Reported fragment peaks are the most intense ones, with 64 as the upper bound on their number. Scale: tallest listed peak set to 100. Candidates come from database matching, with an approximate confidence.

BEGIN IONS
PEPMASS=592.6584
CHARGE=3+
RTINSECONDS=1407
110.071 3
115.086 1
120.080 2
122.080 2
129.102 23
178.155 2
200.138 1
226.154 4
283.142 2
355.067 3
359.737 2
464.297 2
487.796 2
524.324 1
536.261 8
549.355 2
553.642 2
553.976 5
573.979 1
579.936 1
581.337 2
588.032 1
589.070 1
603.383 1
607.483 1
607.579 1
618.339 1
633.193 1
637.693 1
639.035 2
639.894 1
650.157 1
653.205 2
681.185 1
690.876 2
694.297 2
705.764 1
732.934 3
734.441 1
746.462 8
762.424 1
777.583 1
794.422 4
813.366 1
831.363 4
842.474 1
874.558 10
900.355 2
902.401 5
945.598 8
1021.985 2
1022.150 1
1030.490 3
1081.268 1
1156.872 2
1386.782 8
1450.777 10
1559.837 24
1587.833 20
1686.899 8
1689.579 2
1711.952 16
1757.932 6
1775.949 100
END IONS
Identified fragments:
831.363: y8
902.401: y9 +A
1030.490: y10 +K
746.462: b6
874.558: b7 +K
945.598: b8 +A
581.337: b10 2+ +TD
1450.777: b13 +AM(+15.99)A
1587.833: b14 +H
794.422: b14 2+
1686.899: b15 +V
464.297: b8-H2O 2+
1386.782: b13-CH4SO
1559.837: a14
1775.949: precursor
110.071: imm(H)
Proposed peptide: KRGKYIKATDAM(+15.99)AHVA
Assignment confidence: 90%
Competing matches: -
Modifications: oxidation on M12 | Calculated monoisotopic mass: 1774.9512 Da | Precursor mass error: +1.2 ppm | Share of listed intensity explained: 63% | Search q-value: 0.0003 | Precursor neutral mass: 1774.953 Da

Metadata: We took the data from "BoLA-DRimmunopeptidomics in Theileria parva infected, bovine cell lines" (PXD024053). The sample originates from Bos taurus. The experiment did not involve protease digestion of the sample.